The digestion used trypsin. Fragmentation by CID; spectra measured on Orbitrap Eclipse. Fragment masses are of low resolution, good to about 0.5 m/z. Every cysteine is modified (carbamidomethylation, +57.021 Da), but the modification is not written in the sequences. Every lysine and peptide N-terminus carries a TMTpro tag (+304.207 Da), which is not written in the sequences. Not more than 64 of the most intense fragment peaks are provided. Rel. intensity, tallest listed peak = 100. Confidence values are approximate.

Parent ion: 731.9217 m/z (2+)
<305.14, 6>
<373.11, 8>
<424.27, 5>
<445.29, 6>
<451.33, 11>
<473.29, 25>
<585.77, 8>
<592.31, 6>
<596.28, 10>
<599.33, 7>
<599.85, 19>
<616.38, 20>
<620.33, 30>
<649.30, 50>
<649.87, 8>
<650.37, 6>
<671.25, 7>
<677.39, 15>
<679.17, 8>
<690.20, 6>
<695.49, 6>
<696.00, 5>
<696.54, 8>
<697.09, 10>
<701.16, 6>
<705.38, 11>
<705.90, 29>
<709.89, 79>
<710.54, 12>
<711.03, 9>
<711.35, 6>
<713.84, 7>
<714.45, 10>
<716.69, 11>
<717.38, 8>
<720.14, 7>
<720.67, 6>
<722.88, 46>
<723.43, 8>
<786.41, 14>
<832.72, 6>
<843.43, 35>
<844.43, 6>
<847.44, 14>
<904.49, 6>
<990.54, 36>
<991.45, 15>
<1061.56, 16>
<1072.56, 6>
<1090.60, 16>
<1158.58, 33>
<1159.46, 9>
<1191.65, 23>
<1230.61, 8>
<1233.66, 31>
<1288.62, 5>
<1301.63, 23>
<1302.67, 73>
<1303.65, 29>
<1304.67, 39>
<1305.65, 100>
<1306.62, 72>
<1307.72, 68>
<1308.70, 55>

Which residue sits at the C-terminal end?
Arginine, i.e. R.

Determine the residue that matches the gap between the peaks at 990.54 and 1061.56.
They sit 71.02 apart, and that matches alanine (A) (residue mass 71.04).

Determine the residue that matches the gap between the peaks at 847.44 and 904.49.
The distance between the peaks is 57.05, which fits the residue mass of glycine (G), 57.02.

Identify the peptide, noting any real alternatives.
{"PAFGGLGSVTPR": "99%"}

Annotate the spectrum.
373.11 (y3+ +TPR); 616.38 (y6+ +GSV); 786.41 (y8+ +GL); 843.43 (y9+ +G); 990.54 (y10+ +F); 1061.56 (y11+ +A); 473.29 (b2+ +PA); 620.33 (b3+ +F); 677.39 (b4+ +G); 847.44 (b6+ +GL); 904.49 (b7+ +G); 1090.60 (b9+ +SV); 1191.65 (b10+ +T); 1288.62 (b11+ +P); 599.33 (y6-NH3+); 717.38 (b5-NH3+); 1072.56 (b9-H2O+); 445.29 (a2+); 592.31 (a3+); 722.88 (parent-H2O++); 844.43 (y9+ isotope)

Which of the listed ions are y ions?
y3, y6, y8, y9, y10 and y11.

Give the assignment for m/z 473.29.
That's b2+ at m/z 473.29, in other words the first 2 residues (PA), charge 1+.